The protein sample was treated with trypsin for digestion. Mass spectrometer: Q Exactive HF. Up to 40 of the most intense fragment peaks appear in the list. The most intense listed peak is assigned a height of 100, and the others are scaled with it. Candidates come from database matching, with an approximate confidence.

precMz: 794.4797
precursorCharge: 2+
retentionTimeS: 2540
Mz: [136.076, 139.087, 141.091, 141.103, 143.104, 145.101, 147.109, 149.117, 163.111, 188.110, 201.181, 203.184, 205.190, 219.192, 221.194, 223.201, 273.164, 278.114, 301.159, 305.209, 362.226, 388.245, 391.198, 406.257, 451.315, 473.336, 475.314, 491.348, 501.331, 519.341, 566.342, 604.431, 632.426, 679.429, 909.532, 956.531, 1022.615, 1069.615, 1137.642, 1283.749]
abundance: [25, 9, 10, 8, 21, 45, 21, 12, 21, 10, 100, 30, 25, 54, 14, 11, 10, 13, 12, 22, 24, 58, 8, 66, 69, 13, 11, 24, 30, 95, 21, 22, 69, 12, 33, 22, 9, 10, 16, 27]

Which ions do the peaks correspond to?
451.315: y1 +K[iTRAQ8plex] | 566.342: y2 +N[Deamidated] | 679.429: y3 +L | 956.531: y5 +YN | 1069.615: y6 +I | 406.257: b1 +[iTRAQ8plex]-T | 519.341: b2 +L | 632.426: b3 +I | 909.532: b5 +YN | 1022.615: b6 +L | 1137.642: b7 +N[Deamidated] | 501.331: b2-18 | 491.348: a2 | 604.431: a3 | 278.114: int(YN) | 391.198: int(IYN) | 136.076: Imm-Y | 305.209: whole tag

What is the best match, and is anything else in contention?
[iTRAQ8plex]-TLIYNLN[Deamidated]K[iTRAQ8plex]
Confidence: 99%
Alternatives: none close

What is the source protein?
Ig-like domain-containing protein (A0A452DPJ3), residues 67 to 74; it is shared, with other genes numbering 1.